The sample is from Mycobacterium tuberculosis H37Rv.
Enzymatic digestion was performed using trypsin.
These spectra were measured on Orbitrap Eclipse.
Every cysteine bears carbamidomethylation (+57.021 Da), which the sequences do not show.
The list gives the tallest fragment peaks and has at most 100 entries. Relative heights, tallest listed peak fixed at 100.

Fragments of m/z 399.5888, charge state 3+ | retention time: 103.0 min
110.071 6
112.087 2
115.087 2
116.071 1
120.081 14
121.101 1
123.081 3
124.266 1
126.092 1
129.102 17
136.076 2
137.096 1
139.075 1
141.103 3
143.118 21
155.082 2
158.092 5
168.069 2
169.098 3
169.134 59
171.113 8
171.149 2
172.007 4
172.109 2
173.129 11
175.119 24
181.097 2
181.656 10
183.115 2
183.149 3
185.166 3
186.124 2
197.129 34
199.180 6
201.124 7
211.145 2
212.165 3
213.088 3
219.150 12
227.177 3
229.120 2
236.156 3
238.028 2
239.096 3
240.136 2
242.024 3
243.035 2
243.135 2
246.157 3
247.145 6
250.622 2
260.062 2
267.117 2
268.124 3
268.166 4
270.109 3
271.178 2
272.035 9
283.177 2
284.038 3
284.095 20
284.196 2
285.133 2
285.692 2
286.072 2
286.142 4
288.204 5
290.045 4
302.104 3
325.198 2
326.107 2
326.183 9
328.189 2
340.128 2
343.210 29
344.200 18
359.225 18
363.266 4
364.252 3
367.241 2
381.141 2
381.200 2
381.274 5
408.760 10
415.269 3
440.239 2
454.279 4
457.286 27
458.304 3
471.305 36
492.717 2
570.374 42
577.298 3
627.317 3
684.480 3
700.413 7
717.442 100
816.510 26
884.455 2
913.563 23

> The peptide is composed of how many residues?
11 residues.

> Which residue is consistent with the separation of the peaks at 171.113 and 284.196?
Measured gap 113.083 versus residue mass 113.084: a match to leucine or isoleucine (L/I).

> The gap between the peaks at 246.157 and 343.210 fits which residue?
The distance between the peaks is 97.053, which fits the residue mass of proline (P), 97.053.

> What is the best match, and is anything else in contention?
LGLPVFVKPAR (99%)

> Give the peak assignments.
175.12,y1
246.16,y2
343.21,y3
172.11,y3^2
471.31,y4
236.16,y4^2
570.37,y5
285.69,y5^2
717.44,y6
359.23,y6^2
816.51,y7
408.76,y7^2
913.56,y8
457.29,y8^2
171.11,b2
284.20,b3
158.09,y1-17
325.20,y3-18
326.18,y3-17
454.28,y4-17
700.41,y6-17
143.12,a2
141.10,internal-PA-28
169.10,internal-PA
169.13,internal-PV-28
183.15,internal-LP-28
197.13,internal-PV
211.15,internal-LP
219.15,internal-VF-28
247.15,internal-VF
268.17,internal-GLP
344.20,internal-PVF
112.09,immonium R-17
120.08,immonium F

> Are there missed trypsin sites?
Missed sites: 0.

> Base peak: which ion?
m/z 717.442 = y6; the last 6 residues (FVKPAR), charge 1+.

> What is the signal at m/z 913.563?
m/z: 913.563 | Ion: y8 | Description: the last 8 residues (PVFVKPAR), charge 1+